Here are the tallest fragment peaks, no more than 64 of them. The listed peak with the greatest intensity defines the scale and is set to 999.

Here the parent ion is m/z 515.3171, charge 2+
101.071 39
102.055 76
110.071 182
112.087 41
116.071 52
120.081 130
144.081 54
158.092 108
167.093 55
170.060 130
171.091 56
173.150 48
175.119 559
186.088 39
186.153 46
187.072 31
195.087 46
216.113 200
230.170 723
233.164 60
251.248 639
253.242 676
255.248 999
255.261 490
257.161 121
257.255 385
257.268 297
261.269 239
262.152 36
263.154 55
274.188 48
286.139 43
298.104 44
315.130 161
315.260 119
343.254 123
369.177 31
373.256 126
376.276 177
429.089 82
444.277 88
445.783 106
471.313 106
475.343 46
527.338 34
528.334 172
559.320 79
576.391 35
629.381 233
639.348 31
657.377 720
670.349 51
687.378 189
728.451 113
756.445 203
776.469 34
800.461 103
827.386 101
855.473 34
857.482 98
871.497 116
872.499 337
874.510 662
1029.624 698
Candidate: (tmt)-LQGEVVR - 55% / (tmt)-IQGEVVR - 40%
Identified fragments for the leading candidate: 101.071 = Imm-Q, 102.055 = Imm-E, 112.087 = Imm-R-NH3, 158.092 = y(1)-NH3, 175.119 = y(1), 230.170 = whole tag, 257.161 = y(2)-NH3, 274.188 = y(2), 286.139 = GEV internal, 315.130 = QGE internal, 315.260 = a(1), 343.254 = b(1), 373.256 = y(3), 471.313 = b(2), 528.334 = b(3), 559.320 = y(5), 629.381 = a(4), 657.377 = b(4), 670.349 = y(6)-NH3, 687.378 = y(6), 728.451 = a(5), 756.445 = b(5), 1029.624 = parent

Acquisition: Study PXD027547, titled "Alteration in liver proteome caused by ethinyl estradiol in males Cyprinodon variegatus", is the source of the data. The sample was obtained from Cyprinodon variegatus. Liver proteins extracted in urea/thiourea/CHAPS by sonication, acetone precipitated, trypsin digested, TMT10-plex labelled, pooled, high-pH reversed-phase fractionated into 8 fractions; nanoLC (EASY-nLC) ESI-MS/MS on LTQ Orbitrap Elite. Sample details: run type: fraction series; material: liver; sex: male; TMT mix: 5 ethinyl estradiol 100 ng/L pools and 5 solvent control (DMSO) pools; time: 7 days exposure. The proteins were cleaved with trypsin. For these measurements the instrument was LTQ Orbitrap Elite.